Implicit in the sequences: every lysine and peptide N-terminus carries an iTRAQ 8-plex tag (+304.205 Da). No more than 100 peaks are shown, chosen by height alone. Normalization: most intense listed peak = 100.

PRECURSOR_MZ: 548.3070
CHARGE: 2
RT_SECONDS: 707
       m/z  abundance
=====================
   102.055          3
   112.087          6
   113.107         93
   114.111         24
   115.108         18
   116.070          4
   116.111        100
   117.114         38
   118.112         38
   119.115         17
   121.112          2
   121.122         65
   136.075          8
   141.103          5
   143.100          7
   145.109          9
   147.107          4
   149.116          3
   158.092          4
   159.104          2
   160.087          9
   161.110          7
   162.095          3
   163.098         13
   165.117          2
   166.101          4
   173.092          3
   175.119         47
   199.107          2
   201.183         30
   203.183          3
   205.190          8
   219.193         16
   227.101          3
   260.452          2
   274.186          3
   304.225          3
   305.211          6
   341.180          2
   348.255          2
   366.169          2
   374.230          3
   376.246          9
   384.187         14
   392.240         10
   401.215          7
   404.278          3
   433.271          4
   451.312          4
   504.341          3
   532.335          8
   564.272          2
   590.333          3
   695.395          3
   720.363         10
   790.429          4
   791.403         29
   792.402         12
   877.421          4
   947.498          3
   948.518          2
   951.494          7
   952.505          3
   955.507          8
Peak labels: 175.119 y1, 401.215 y3, 564.272 y4, 720.363 y6, 376.246 b1, 433.271 b2, 532.335 b3, 695.395 b4, 158.092 y1-NH3, 384.187 y3-NH3, 348.255 a1, 504.341 a3, 102.055 imm. E, 112.087 imm. R-NH3, 136.075 imm. Y, 305.211 cleaved tag, 113.107 reporter ion, 114.111 reporter ion, 115.108 reporter ion, 116.111 reporter ion, 117.114 reporter ion, 118.112 reporter ion, 119.115 reporter ion, 121.112 reporter ion, 121.122 reporter ion
Best candidate: AGVYPER
Reliability: 98%
PTMs: only the fixed ones
Calculated mass: 1094.6027 Da
Mass error: -3.0 ppm
Matched intensity: 69%
Backbone bonds with an ion: 5 of 6
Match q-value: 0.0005
Measured neutral mass: 1094.599 Da

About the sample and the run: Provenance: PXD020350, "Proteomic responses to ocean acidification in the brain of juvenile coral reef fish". Sample from Acanthochromis polyacanthus. Sample conditions: material: whole brain; time: juvenile, 5 weeks old; extract: protein, tryptic peptides, SCX fractionated; mixed channels: control and elevated CO2 (short-term, long-term, inter-generational) for sensitive and tolerant parental phenotypes. Digestion was done with trypsin. MS used: Q Exactive HF.